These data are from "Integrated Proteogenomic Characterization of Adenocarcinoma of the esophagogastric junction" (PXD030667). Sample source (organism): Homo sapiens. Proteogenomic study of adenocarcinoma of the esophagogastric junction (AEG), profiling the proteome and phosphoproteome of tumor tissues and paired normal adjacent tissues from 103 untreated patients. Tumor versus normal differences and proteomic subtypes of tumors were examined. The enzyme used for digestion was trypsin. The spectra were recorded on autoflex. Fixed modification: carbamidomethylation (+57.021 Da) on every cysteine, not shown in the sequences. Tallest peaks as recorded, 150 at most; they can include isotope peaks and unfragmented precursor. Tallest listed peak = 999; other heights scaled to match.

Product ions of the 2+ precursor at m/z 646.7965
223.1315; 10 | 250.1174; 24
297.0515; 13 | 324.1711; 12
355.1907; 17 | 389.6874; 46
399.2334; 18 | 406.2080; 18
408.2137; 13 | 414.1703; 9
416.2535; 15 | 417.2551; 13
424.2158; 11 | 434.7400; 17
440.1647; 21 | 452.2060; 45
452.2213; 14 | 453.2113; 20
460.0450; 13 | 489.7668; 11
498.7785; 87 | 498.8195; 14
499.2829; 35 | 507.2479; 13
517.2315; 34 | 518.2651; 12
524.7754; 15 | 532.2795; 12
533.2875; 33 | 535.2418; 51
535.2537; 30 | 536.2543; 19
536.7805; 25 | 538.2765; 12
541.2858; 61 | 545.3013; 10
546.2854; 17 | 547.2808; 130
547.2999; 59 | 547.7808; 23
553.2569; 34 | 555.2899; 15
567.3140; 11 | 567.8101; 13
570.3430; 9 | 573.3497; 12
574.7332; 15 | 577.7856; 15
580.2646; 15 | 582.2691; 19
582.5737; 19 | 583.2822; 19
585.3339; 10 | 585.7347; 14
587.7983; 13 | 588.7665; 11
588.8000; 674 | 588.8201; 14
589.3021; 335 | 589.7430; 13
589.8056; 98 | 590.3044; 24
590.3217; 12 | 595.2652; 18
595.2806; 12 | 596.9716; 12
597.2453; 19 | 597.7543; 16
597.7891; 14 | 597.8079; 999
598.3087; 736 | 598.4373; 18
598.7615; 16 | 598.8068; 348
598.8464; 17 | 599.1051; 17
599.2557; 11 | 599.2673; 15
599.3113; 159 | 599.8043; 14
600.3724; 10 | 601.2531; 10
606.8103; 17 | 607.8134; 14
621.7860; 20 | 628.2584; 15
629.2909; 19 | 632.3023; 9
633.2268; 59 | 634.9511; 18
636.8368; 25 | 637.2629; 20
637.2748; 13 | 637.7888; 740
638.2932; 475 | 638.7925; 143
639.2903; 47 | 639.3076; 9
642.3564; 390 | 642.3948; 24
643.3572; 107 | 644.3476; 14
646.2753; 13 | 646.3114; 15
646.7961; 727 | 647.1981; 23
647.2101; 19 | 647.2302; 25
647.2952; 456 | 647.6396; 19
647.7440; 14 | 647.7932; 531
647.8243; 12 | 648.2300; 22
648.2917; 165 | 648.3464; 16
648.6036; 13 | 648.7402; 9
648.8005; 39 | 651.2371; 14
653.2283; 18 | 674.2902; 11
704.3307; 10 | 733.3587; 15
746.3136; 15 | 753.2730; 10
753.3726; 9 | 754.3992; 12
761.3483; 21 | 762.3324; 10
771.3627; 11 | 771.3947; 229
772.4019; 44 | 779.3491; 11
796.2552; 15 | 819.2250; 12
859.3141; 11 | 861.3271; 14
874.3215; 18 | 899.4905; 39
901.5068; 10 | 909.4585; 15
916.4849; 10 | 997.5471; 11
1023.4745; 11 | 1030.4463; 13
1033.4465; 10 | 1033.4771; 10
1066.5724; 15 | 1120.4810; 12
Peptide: ES[+79.9663]PKEPEQLR
How sure: 0.99
Formula: C51H86N15O22P
Mass error: -1.9 ppm
Intensity explained: 55%
Backbone bonds with an ion: 7 of 9
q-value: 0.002
Observed mass: 1291.578 Da
Peptide ends: one end was not made by the enzyme
Residues the ladder does not order: Q8-R10
Identified fragments: b2 (297.0515) | y3-NH3 (399.2334) | y3 (416.2535) | b4-H3PO4 (424.2158) | y8-H2O++ (489.7668) | y8++ (498.7785) | y8++ M+1 (499.2829) | y9-H3PO4++ (533.2875) | y4 (545.3013) | b5-H3PO4 (553.2569) | y9++ (582.2691) | prec-H3PO4++ (597.8079) | prec-H3PO4++ M+1 (598.3087) | prec-H3PO4++ M+2 (598.8068) | b5-H2O (633.2268) | prec-H2O++ (637.7888) | prec-H2O++ M+1 (638.2932) | prec-H2O++ M+2 (638.7925) | prec-H2O++ M+3 (639.2903) | y5 (642.3564) | y5 M+1 (643.3572) | prec++ (646.7961) | b5 (651.2371) | y6-H2O (753.3726) | y6 (771.3947) | y6 M+1 (772.4019) | b7-H3PO4 (779.3491) | b7-H2O (859.3141) | y7 (899.4905)